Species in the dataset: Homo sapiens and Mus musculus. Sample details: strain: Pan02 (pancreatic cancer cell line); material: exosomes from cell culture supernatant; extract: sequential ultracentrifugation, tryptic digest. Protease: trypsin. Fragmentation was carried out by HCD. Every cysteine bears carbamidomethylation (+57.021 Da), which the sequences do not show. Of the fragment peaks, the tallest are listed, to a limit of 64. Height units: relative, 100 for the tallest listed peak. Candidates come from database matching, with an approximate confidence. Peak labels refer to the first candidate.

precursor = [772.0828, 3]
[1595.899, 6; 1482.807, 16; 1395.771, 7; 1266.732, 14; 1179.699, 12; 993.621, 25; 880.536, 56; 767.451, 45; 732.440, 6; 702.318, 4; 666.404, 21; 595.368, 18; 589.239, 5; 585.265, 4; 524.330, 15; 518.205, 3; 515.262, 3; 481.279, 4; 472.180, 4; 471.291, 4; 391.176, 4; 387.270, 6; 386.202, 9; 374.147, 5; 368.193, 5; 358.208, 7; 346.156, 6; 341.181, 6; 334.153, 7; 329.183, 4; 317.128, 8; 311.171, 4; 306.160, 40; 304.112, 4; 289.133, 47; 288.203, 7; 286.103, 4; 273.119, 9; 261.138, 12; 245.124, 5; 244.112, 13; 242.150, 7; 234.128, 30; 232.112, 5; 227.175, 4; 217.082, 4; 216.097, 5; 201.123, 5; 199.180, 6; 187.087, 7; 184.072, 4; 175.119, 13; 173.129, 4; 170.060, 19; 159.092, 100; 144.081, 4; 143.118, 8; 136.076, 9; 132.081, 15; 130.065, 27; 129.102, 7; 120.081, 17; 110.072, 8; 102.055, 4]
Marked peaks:
- Imm-E, 102.055
- Imm-H, 110.072
- Imm-F, 120.081
- Imm-W, 159.092
- int(LS-CO), 173.129
- y1+, 175.119
- int(LL-CO), 199.180
- int(LS), 201.123
- int(SGA), 216.097
- int(SE), 217.082
- int(LL), 227.175
- int(GAL), 242.150
- int(GSGA), 273.119
- int(SES-H2O), 286.103
- y2+, 288.203
- int(SES), 304.112
- a2+, 306.160
- int(SGAL), 329.183
- b2+, 334.153
- y3+, 387.270
- b3+, 391.176
- y4+, 524.330
- y5+, 595.368
- y6+, 666.404
- y7+, 767.451
- y8+, 880.536
- y9+, 993.621
- y10+, 1179.699
- y11+, 1266.732
- y12+, 1395.771
- y13+, 1482.807
- y14+, 1595.899
First choice: WFGSGALLSESWILTAAHVLR (confidence 99%)
PTMs: none | Theoretical neutral mass: 2313.2270 Da | Precursor error: -0.2 ppm | Cleavages seen: 16 of 20 | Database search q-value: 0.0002 | Neutral mass: 2313.227 Da